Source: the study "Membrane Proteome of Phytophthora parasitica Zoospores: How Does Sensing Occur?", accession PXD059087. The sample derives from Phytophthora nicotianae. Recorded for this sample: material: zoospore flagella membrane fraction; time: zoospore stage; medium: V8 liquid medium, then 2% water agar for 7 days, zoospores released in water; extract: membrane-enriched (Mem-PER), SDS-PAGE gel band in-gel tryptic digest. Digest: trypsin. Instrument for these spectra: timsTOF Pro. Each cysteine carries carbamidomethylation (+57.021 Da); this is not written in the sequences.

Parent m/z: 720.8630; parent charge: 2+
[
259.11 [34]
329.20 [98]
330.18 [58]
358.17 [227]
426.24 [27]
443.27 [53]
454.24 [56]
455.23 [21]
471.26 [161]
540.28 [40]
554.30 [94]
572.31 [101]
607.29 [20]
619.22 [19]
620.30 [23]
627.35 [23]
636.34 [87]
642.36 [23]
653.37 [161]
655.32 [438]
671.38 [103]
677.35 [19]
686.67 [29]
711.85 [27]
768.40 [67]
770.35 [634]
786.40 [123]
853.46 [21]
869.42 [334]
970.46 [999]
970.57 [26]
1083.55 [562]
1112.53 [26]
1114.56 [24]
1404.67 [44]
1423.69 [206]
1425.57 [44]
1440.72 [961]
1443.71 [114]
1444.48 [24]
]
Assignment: SGNVITVDPNDPGR, probability 99%
Modified residues: none; Chemical formula: C59H97N19O23; Theoretical neutral mass: 1439.7005 Da; Intensity explained: 86%; Bonds covered: 8 of 13; Precursor neutral mass: 1439.711 Da; Residues whose order the peaks leave open: G2-N3, P9-D11, P12-R14
Identified fragments: y3 = 329.20, y6 = 655.32, y7 = 770.35, y8 = 869.42, y9 = 970.46, y10 = 1083.55, y13++ = 677.35, b3 = 259.11, b4 = 358.17, b5 = 471.26, b6 = 572.31, b7 = 671.38, b8 = 786.40, b11 = 1112.53, b5-NH3 = 454.24, b6-H2O = 554.30, b7-H2O = 653.37, b8-H2O = 768.40, a4 = 330.18, p-H2O++ = 711.85, p = 1440.72